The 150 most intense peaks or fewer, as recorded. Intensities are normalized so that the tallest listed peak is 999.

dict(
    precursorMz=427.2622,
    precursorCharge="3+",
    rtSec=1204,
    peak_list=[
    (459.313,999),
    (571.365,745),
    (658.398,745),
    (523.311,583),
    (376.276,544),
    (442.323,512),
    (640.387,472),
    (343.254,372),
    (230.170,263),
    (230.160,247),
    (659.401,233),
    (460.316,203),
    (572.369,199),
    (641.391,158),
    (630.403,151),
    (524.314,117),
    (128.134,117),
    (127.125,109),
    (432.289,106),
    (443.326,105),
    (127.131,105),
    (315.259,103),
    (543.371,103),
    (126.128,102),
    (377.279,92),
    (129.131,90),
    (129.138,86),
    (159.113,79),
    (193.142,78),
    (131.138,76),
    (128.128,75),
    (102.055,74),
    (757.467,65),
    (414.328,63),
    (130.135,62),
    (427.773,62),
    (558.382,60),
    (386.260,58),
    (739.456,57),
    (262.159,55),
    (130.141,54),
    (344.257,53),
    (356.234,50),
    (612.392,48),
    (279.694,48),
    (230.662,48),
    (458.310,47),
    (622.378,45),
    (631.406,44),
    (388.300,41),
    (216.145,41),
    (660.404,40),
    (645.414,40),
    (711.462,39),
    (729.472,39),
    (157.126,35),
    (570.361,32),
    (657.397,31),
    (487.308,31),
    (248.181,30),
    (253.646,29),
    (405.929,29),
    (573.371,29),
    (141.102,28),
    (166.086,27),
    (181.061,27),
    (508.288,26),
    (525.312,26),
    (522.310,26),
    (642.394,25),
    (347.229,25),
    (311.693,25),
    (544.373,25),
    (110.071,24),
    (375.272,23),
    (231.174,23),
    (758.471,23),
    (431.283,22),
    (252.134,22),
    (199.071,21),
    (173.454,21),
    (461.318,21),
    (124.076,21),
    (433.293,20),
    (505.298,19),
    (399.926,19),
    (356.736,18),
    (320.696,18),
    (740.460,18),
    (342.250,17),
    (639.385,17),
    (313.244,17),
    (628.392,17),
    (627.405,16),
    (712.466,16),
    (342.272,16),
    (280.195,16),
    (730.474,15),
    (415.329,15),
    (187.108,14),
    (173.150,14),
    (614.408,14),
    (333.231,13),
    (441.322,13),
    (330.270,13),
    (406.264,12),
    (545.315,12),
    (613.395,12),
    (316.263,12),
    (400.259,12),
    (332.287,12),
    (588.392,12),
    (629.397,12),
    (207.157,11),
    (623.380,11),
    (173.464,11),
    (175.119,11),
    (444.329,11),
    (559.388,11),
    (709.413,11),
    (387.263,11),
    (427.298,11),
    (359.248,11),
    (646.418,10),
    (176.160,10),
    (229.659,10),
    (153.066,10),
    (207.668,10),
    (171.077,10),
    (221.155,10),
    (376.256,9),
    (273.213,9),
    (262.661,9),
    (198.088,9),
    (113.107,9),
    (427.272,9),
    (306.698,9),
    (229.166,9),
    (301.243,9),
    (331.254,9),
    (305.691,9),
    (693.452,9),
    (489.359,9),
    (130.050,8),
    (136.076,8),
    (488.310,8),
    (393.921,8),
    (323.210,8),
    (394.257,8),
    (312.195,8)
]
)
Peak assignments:
102.055 → immonium E
126.128 → reporter
127.125 → reporter
127.131 → reporter
128.128 → reporter
128.134 → reporter
129.131 → reporter
129.138 → reporter
130.135 → reporter
130.141 → reporter
131.138 → reporter
159.113 → SV-CO internal
187.108 → SV internal
230.160 → y2-CH4SO++
230.170 → whole tag
230.662 → y2-CH4SO++ isotope
231.174 → whole tag isotope
253.646 → y2-NH3++
262.159 → y2++
262.661 → y2++ isotope
279.694 → y3-CH4SO++
280.195 → y3-CH4SO++ isotope
311.693 → y3++
312.195 → y3++ isotope
315.259 → a1
316.263 → a1 isotope
343.254 → b1
344.257 → b1 isotope
359.248 → y1-NH3
376.276 → y1
377.279 → y1 isotope
405.929 → p-CH4SO+++
406.264 → p-CH4SO+++ isotope
414.328 → a2
415.329 → a2 isotope
442.323 → b2
443.326 → b2 isotope
444.329 → b2 2nd isotope
459.313 → y2-CH4SO
460.316 → y2-CH4SO isotope
461.318 → y2-CH4SO 2nd isotope
505.298 → y2-H2O
523.311 → y2
524.314 → y2 isotope
543.371 → a3
544.373 → a3 isotope
558.382 → y3-CH4SO
559.388 → y3-CH4SO isotope
571.365 → b3
572.369 → b3 isotope
573.371 → b3 2nd isotope
622.378 → y3
623.380 → y3 isotope
630.403 → a4
631.406 → a4 isotope
640.387 → b4-H2O
641.391 → b4-H2O isotope
642.394 → b4-H2O 2nd isotope
645.414 → y4-CH4SO
646.418 → y4-CH4SO isotope
658.398 → b4
659.401 → b4 isotope
660.404 → b4 2nd isotope
709.413 → y4
729.472 → a5
730.474 → a5 isotope
739.456 → b5-H2O
740.460 → b5-H2O isotope
757.467 → b5
758.471 → b5 isotope
Call: [TMT6plex]-LVESVM[Oxidation]K[TMT6plex]
ID confidence: high, 99%
Other contenders: none
Mods: a TMT 6/10/11-plex tag on the N-terminus, oxidation on M6 and a TMT 6/10/11-plex tag on K7
Elemental formula: C51[13C]8H104N10[15N]2O16S
Theoretical neutral mass: 1278.7623 Da
Precursor error: +1.9 ppm
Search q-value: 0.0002
Precursor neutral mass: 1278.765 Da

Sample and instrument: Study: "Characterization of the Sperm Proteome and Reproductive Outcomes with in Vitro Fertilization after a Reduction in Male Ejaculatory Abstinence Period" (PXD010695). Taxon: Homo sapiens. Conditions of this sample: material: sperm from semen; clinical group: normal. Peptides were produced with trypsin as the protease. Acquired on Orbitrap Fusion with HCD.